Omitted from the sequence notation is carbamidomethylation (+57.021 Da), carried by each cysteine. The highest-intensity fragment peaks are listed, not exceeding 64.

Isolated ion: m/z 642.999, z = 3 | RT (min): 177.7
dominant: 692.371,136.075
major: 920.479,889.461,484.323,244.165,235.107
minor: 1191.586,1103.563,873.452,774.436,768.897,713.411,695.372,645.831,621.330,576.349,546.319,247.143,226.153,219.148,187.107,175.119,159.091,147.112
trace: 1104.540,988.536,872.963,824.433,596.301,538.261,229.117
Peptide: DFKFVVYEWHFGKPK
Assignment confidence: firm
Modifications: none | Share of listed intensity explained: 48% | Organism: Pseudomonas putida
Ions assigned:
136.075: immonium Y
147.112: y1
159.091: immonium W
219.148: FV-28 internal
226.153: y2-18
235.107: a2
244.165: y2
247.143: FV internal
538.261: b4
576.349: y5
596.301: y9^2
645.831: y10^2
695.372: y11^2
713.411: y6
768.897: y12^2
824.433: y13-17^2
1191.586: y9

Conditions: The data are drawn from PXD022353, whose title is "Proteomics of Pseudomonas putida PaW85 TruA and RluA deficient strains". Sample organism: Pseudomonas putida KT2440. Recorded for this sample: strain: PaW85 (KT2440 isogenic); material: whole cells; genotype: rluA deletion; medium: M9 glucose + casamino acids; time: mid-log phase. Cleavage enzyme: trypsin. The instrument used was LTQ Orbitrap XL.